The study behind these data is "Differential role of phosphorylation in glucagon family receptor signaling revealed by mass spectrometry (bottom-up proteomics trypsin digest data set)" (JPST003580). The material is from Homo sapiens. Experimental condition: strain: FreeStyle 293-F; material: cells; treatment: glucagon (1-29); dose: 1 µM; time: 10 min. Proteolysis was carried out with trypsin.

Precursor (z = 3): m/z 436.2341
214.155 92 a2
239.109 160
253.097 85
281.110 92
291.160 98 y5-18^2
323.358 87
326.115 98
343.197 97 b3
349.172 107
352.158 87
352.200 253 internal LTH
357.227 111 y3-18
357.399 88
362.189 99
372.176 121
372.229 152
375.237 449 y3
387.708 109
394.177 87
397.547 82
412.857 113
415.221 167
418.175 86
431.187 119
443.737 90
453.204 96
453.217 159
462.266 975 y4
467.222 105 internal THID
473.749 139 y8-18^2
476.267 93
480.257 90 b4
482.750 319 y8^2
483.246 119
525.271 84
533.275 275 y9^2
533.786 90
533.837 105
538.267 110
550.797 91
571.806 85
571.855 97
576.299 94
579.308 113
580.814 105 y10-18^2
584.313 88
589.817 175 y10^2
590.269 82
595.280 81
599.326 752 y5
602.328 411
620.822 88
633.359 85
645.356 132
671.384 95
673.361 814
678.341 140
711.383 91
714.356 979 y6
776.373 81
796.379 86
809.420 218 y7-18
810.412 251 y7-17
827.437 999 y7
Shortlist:
- (cam)-ALTHIDHSLSR [fairly high, 85%]
PTMs: carbamidomethylation on the N-terminus; Calculated mass: 1305.6789 Da; Bonds covered: 8 of 10; Taxon: Homo sapiens